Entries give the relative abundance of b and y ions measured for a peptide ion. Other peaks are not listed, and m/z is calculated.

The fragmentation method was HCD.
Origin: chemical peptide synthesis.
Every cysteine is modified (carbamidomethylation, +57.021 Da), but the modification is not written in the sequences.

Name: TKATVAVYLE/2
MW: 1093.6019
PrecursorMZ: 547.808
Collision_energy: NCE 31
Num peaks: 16
148.060 94 y1
230.150 8 b2
261.145 97 y2
286.674 2 b6^2+
301.187 4 b3
336.208 8 b7^2+
402.235 4 b4
417.740 6 b8^2+
424.208 16 y3
501.303 14 b5
523.276 2 y4
572.340 23 b6
594.313 1 y5
671.409 100 b7
834.472 97 b8
947.556 14 b9

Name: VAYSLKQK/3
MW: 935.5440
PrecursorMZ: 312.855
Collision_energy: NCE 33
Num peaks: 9
147.113 21 y1
171.113 8 b2
275.171 54 y2
302.195 8 y5^2+
383.727 12 y6^2+
403.266 50 y3
516.350 25 y4
603.382 100 y5
766.446 8 y6

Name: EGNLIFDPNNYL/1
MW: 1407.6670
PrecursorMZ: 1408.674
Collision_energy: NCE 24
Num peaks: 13
414.198 5 b4
527.282 8 b5
620.304 100 y5
674.351 5 b6
735.331 39 y6
789.378 20 b7
882.399 33 y7
995.483 8 y8
1000.473 5 b9
1108.567 3 y9
1114.516 8 b10
1222.610 3 y10
1277.580 27 b11

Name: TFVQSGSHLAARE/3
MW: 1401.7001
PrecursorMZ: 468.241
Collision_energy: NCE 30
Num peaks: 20
148.060 16 y1
188.103 1 y3^2+
249.123 57 b2
304.162 4 y2
348.192 3 b3
348.693 10 y6^2+
375.199 12 y3
392.209 4 y7^2+
420.720 12 y8^2+
446.236 39 y4
464.236 61 y9^2+
528.265 42 y10^2+
559.320 25 y5
577.799 100 y11^2+
651.333 12 y12^2+
696.379 11 y6
783.411 5 y7
840.432 13 y8
927.464 52 y9
1055.523 5 y10

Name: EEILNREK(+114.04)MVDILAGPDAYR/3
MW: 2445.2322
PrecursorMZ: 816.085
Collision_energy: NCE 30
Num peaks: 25
175.119 9 y1
259.092 33 b2
372.177 15 b3
409.219 14 y3
524.246 6 y4
621.299 26 y5
629.316 7 b9^2+
678.321 79 y6
678.851 6 b10^2+
736.364 27 b11^2+
749.358 100 y7
755.405 12 b6
792.906 10 b12^2+
846.425 4 y14^2+
849.448 7 b13^2+
862.442 57 y8
884.447 12 b7
975.526 18 y9
981.497 15 y16^2+
1038.039 17 y17^2+
1090.553 41 y10
1094.581 13 y18^2+
1126.585 7 b8
1189.621 10 y11
1257.626 7 b9

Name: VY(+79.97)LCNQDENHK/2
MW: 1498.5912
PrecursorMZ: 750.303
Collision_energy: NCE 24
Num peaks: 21
147.113 8 y1
284.172 9 y2
343.105 100 b2
398.215 10 y3
456.189 53 b3
527.257 13 y4
579.254 58 y9^2+
616.220 21 b4
642.284 22 y5
677.250 10 b10^2+
700.769 46 y10^2+
730.263 7 b5
770.343 16 y6
858.322 10 b6
884.386 43 y7
973.349 7 b7
1044.416 50 y8
1102.391 4 b8
1157.500 72 y9
1216.434 6 b9
1353.493 7 b10

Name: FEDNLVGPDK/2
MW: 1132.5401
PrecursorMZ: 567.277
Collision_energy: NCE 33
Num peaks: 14
147.113 8 y1
262.140 2 y2
277.118 38 b2
359.193 21 y3
392.145 9 b3
416.214 100 y4
506.188 5 b4
515.282 41 y5
619.272 9 b5
628.366 12 y6
718.341 2 b6
742.409 19 y7
857.436 97 y8
986.479 33 y9

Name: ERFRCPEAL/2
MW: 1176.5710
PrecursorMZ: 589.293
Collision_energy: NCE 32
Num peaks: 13
132.102 23 y1
203.139 25 y2
286.151 10 b2
295.164 13 b4^2+
375.179 27 b5^2+
423.706 9 b6^2+
429.234 16 y4
433.219 3 b3
488.227 76 b7^2+
523.745 36 b8^2+
524.771 100 y8^2+
745.366 8 y6
892.435 31 y7

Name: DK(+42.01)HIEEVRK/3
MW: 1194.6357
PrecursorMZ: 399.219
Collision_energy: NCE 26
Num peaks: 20
147.113 4 y1
201.645 18 y3^2+
266.166 10 y4^2+
286.140 8 b2
303.214 9 y2
330.687 5 y5^2+
333.166 7 b5^2+
387.229 19 y6^2+
397.688 2 b6^2+
402.282 27 y3
423.199 37 b3
455.759 100 y7^2+
525.272 8 b8^2+
531.325 38 y4
536.283 12 b4
540.812 18 y8^2+
660.367 36 y5
665.325 7 b5
773.452 11 y6
794.368 4 b6

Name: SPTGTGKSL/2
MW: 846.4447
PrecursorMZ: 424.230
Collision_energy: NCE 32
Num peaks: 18
132.102 22 y1
185.092 79 b2
219.134 40 y2
286.140 13 b3
315.166 14 b7^2+
343.161 3 b4
347.229 21 y3
358.682 5 b8^2+
380.714 75 y8^2+
404.250 29 y4
444.209 3 b5
501.230 4 b6
505.298 21 y5
562.320 76 y6
629.325 10 b7
663.367 100 y7
716.357 8 b8
760.420 4 y8

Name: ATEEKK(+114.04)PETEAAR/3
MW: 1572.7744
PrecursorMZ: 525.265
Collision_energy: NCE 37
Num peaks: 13
173.092 21 b2
175.119 10 y1
302.135 4 b3
317.193 10 y3
387.193 9 y7^2+
446.236 11 y4
508.262 5 y8^2+
547.283 28 y5
572.309 10 y9^2+
676.326 10 y6
701.352 5 y11^2+
773.379 100 y7
1015.517 9 y8

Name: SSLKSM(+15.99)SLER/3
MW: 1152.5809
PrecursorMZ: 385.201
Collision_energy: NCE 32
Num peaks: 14
175.071 25 b2
175.119 100 y1
304.162 37 y2
416.250 5 b4
417.246 22 y3
433.724 65 y7^2+
490.266 17 y8^2+
503.282 6 b5
504.278 48 y4
533.782 9 y9^2+
650.318 2 b6
651.313 14 y5
738.345 82 y6
866.440 12 y7